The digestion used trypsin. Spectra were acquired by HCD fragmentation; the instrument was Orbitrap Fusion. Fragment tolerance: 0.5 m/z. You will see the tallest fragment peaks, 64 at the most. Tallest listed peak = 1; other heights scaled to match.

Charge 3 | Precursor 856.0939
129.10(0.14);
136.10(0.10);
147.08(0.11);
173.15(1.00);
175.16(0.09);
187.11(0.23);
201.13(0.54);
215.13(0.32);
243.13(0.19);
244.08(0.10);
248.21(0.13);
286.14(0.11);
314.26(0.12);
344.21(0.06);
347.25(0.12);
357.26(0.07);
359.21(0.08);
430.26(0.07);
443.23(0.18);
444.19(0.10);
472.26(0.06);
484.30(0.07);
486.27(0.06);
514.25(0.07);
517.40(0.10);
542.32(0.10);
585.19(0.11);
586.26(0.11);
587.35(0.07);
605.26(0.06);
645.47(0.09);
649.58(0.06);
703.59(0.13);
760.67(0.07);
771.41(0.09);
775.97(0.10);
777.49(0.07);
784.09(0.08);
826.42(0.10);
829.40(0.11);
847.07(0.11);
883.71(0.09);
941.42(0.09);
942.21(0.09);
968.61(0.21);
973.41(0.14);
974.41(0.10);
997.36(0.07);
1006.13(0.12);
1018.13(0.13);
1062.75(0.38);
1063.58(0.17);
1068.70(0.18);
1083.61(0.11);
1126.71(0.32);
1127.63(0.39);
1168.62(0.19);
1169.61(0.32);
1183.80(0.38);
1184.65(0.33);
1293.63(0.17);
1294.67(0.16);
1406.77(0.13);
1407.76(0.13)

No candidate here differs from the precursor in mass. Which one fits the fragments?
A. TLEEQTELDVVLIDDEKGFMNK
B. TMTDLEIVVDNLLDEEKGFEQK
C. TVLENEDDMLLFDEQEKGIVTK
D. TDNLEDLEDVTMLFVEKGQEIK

Option C. Matched b and y ions by option: 7 for A, 1 for B, 18 for C and 5 for D.

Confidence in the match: 0.99
Peak identities: 173.15 a(2), 201.13 b(2), 1183.80 y(20)++, 1062.75 y(18)++, 1126.71 y(19)++, 443.23 b(4), 1293.63 y(11), 1294.67 y(11) M+1, 129.10 y(1)-H2O, 1406.77 y(12), 1407.76 y(12) M+1, 248.21 y(2), 314.26 b(3), 347.25 y(3), 286.14 a(3), 147.08 y(1), 826.42 y(14)++, 517.40 y(5), 883.71 y(15)++, 941.42 y(16)++, 645.47 y(6), 760.67 y(13)++